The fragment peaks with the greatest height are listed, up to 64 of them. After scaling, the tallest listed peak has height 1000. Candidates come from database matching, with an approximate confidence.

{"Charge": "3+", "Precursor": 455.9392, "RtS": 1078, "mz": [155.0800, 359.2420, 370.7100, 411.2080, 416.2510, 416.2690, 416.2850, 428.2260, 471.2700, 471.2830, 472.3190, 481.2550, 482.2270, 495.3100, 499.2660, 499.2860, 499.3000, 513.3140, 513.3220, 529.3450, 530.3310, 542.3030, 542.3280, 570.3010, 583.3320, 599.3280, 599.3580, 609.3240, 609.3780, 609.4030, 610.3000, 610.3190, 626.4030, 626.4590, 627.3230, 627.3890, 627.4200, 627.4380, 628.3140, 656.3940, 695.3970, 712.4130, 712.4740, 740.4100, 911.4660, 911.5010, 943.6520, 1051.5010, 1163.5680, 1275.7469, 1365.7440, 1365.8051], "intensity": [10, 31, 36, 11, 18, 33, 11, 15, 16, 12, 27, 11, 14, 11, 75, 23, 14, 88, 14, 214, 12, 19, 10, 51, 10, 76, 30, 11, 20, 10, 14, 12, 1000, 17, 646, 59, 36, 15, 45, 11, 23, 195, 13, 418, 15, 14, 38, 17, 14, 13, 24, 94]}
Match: REAAAAGLPGLARL
Certainty: firm, 99%
Modifications: none; Chemical formula: C59H104N20O17; Calculated mass: 1364.7888 Da; Precursor error: +5.1 ppm; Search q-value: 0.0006; Organism: Homo sapiens
Peak annotations:
y3	359.2420
b8++	370.7100
b4	428.2260
a5	471.2700
y4	472.3190
b5-H2O	481.2550
b5	499.2660
y5	529.3450
a6	542.3030
b6	570.3010
a7	599.3280
y6-NH3	609.3780
b7-NH3	610.3000
y6	626.4030
b7	627.3230
a8	712.4130
b8	740.4100
parent	1365.8051

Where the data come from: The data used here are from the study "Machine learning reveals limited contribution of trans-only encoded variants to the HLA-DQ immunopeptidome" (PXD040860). The analysed material came from Homo sapiens. A protease was not used on the sample before the peptides were measured. Run on TripleTOF 5600.